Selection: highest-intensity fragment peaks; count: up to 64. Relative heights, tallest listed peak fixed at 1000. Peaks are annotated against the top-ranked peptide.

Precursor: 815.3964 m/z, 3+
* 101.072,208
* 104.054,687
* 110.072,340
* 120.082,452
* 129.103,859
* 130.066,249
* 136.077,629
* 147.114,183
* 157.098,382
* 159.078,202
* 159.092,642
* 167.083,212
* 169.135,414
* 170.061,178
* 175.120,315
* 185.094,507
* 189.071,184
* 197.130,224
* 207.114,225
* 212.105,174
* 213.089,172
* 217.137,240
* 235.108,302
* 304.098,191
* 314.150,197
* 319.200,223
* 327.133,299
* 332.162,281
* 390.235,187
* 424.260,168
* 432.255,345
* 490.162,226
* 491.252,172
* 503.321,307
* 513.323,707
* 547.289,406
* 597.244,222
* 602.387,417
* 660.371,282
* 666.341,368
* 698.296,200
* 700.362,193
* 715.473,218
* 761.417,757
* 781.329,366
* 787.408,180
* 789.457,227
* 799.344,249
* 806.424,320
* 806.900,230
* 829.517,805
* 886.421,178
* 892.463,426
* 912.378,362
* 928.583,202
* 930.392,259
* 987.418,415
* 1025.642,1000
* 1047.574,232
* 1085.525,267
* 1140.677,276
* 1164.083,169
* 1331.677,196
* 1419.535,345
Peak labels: {"imm Q": 101.072, "imm M": 104.054, "imm H": 110.072, "y1-18": 129.103, "y1": 147.114, "int. GMD": 304.098, "y3": 319.200, "y4": 390.235, "int. PVNL": 424.260, "y5": 503.321, "y10^2": 513.323, "b5": 597.244, "y6": 602.387, "b6": 698.296, "y7": 715.473, "b7-18": 781.329, "b7": 799.344, "y8": 829.517, "b8-18": 912.378, "y9": 928.583, "b8": 930.392, "b9": 987.418, "y10": 1025.642, "y11": 1140.677, "b13": 1419.535}
Candidate: EAMHQTTMGMDADPVNLVLATAK
Estimated confidence: 0.99
PTMs: none | Theoretical neutral mass: 2443.1546 Da | Mass error: +5.2 ppm | Matched intensity: 45% | Bond coverage: 15 of 22 | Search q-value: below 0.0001 | Organism: Acididesulfobacillus acetoxydans | Order not fixed by the main ion series: E1-Q5, M10-A12, T21-A22

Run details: The sample analysed here came from Acididesulfobacillus acetoxydans. Sample conditions: strain: DSM 29876; material: cells; medium: anoxic basal medium with glycerol and yeast extract; time: mid-exponential phase; treatment: sulfate as electron acceptor (20 mM sulfate). For digestion, trypsin was used. The spectra come from Orbitrap Exploris 480, and fragmentation was by HCD.